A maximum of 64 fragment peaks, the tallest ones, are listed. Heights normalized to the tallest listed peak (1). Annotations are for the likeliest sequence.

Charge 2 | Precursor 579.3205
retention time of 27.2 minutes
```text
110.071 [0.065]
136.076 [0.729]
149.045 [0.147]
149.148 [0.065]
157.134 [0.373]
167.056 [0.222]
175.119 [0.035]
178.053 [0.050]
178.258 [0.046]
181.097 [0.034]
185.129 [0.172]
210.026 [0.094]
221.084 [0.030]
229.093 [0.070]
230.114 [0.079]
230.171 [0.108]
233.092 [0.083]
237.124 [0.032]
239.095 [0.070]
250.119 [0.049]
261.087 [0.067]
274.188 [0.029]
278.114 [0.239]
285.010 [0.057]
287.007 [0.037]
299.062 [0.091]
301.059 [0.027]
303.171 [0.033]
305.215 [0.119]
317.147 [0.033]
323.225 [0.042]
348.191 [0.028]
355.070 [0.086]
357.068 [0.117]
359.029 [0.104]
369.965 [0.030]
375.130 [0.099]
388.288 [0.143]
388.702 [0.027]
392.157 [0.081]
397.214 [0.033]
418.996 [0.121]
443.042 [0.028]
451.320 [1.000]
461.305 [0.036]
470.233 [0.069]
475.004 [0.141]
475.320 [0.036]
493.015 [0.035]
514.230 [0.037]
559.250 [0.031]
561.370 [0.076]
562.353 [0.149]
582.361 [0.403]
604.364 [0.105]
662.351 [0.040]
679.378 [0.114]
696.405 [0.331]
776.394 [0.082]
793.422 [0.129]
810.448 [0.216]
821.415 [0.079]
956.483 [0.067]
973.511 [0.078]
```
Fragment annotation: 451.32 = y(1) +K[+304.2071], 582.36 = y(2) +M, 696.41 = y(3) +N, 810.45 = y(4) +N, 973.51 = y(5) +Y, 185.13 = b(2) +AI, 348.19 = b(3) +Y, 679.38 = y(3)-NH3, 793.42 = y(4)-NH3, 397.21 = y(4)-NH3++, 956.48 = y(5)-NH3, 559.25 = b(5)-NH3, 157.13 = a(2), 229.09 = internal NN, 250.12 = internal YN-CO, 278.11 = internal YN, 392.16 = internal YNN, 136.08 = imm(Y), 305.22 = whole tag
Call: AIYNNMK[+304.2071] (prob. 98%)
Modifications: a TMTpro tag on K7
Elemental formula: C45[13C]7H85N11[15N]2O14S
Calculated monoisotopic mass: 1156.6235 Da
Mass error: +2.5 ppm
Intensity explained: 57%
Bond coverage: 5 of 6
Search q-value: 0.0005
Observed mass: 1156.626 Da
Residues whose order the peaks leave open: A1-I2

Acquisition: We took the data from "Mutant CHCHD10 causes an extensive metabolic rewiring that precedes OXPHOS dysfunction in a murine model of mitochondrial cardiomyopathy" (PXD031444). The sample derives from Mus musculus. Proteins were subjected to digestion with trypsin. Acquisition: HCD on Orbitrap Fusion Lumos.